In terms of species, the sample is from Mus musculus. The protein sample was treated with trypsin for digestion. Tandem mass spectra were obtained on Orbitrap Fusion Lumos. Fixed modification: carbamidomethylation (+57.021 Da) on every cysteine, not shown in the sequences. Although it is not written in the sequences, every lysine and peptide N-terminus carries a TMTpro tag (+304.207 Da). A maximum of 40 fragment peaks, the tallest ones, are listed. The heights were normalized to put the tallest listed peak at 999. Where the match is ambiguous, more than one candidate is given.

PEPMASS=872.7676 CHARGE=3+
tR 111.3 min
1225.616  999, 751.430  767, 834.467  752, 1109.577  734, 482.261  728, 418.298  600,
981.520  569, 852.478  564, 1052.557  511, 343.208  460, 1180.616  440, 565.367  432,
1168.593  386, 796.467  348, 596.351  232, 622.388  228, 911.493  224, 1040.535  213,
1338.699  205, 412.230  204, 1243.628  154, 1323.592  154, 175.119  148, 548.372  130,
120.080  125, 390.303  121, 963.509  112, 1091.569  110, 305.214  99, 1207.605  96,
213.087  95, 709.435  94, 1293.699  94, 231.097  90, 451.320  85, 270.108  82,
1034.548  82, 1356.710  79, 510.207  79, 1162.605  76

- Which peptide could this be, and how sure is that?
  IFGETEAGALGGAEDSLLAS(ph)PAR
Conf.: 0.99

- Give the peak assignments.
  imm. F = 120.080 | y1 = 175.119 | int(ET-H2O) = 213.087 | int(ET) = 231.097 | whole tag = 305.214 | y3 = 343.208 | a1 = 390.303 | y4-H3PO4 = 412.230 | b1 = 418.298 | y4 = 510.207 | b2 = 565.367 | y6-H3PO4 = 596.351 | b3 = 622.388 | y7-H3PO4 = 709.435 | b4 = 751.430 | y8-H3PO4 = 796.467 | b5-H2O = 834.467 | b5 = 852.478 | y9-H3PO4 = 911.493 | b6-H2O = 963.509 | b6 = 981.520 | b7-H2O = 1034.548 | y10-H3PO4 = 1040.535 | b7 = 1052.557 | b8-H2O = 1091.569 | b8 = 1109.577 | b9-H2O = 1162.605 | y12-H3PO4 = 1168.593 | b9 = 1180.616 | y13-H3PO4 = 1225.616 | b10 = 1293.699 | y13 = 1323.592 | y14-H3PO4 = 1338.699

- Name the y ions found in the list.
  y1, y3, y4 and y13.

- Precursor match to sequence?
  A theoretical m/z of 872.7674 puts the error at +0.2 ppm.